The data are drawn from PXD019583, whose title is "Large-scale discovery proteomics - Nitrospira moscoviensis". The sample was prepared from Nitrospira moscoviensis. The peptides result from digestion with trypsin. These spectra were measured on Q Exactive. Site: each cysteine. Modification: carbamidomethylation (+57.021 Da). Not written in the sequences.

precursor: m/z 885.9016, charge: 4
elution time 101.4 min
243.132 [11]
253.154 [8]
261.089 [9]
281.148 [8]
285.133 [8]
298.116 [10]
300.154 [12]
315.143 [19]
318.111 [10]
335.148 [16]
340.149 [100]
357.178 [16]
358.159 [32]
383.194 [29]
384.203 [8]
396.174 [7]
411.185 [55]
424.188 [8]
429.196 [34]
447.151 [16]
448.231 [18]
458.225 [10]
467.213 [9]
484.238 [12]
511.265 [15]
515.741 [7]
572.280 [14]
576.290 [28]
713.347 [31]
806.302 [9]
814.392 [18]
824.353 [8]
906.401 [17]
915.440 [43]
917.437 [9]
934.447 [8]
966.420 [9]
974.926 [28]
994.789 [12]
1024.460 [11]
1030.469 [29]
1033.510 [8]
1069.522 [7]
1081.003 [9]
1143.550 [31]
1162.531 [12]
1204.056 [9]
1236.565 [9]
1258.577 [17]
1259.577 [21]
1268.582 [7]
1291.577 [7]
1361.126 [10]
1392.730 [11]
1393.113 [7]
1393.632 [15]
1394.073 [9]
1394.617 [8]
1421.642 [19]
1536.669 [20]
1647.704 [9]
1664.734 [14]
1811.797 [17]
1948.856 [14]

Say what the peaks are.
243.132 b2
285.133 internal-HF
300.154 internal-IDA
315.143 internal-WQ
318.111 internal-DAM
335.148 y2
340.149 b3-H2O
357.178 y5++
358.159 b3
384.203 internal-VHF
411.185 b4-H2O
424.188 internal-M(ox)YL
429.196 b4
448.231 y3
458.225 y7++
511.265 internal-PVWQ
515.741 y8++
572.280 y9++
576.290 y4
713.347 y5
814.392 y6
824.353 y13-NH3++
906.401 y14++
915.440 y7
966.420 y15-NH3++
974.926 y15++
1024.460 y16++
1030.469 y8
1081.003 y17++
1143.550 y9
1162.531 y18++
1258.577 y10
1259.577 y10 isotope
1291.577 y20-NH3++
1361.126 y21-CH4SO++
1393.113 y21++
1421.642 y11
1536.669 y12
1647.704 y13-NH3
1664.734 y13
1811.797 y14
1948.856 y15

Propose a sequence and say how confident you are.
{"EIDAMPVWQM(ox)YLVHFQDYDLDTTHQICR": "highly likely, 95%"}